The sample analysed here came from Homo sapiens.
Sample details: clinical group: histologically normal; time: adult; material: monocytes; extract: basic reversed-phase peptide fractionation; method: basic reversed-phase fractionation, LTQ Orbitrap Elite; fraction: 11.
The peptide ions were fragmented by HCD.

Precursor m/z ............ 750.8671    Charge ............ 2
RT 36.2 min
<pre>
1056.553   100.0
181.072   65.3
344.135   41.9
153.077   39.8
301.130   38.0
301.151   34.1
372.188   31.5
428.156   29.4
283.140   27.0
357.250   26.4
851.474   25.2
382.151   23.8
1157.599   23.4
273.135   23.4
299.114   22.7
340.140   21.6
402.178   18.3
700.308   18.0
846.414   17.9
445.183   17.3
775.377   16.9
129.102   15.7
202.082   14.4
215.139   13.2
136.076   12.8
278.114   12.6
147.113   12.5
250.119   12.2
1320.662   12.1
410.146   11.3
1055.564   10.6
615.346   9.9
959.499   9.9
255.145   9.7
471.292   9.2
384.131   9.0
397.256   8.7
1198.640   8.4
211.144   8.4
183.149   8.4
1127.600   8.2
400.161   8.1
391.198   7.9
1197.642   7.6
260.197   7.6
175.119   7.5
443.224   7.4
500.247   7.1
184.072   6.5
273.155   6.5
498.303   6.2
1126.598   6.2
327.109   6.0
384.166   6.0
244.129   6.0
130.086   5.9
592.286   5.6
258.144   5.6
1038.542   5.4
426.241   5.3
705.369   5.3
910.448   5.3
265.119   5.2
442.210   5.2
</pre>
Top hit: [+43.0058]-HYTPLAC[+57.0215]GSNPLK (confidence 0.99)
Mods: carbamylation on the N-terminus and carbamidomethylation on C7 | Molecular formula: C65H101N19O20S | Mass error: +0.4 ppm | Source protein: H/ACA ribonucleoprotein complex subunit DKC1 (DKC1, O60832) | Location: 68-80 | Protein's organism: Homo sapiens | Order taken from the database: G8-S9
Assignments: 129.10: y1-18, 130.09: y1-17, 136.08: imm. Y, 147.11: y1, 153.08: a1, 181.07: b1, 183.15: internal PL-28, 184.07: internal SN-18, 202.08: internal SN, 211.14: internal PL, 260.20: y2, 265.12: internal YT, 344.14: b2, 357.25: y3, 402.18: internal LAC[+57.0215]G, 442.21: internal PLAC[+57.0215], 445.18: b3, 471.29: y4, 615.35: y6, 775.38: y7, 846.41: y8, 959.50: y9, 1038.54: y10-18, 1056.55: y10, 1157.60: y11, 1320.66: y12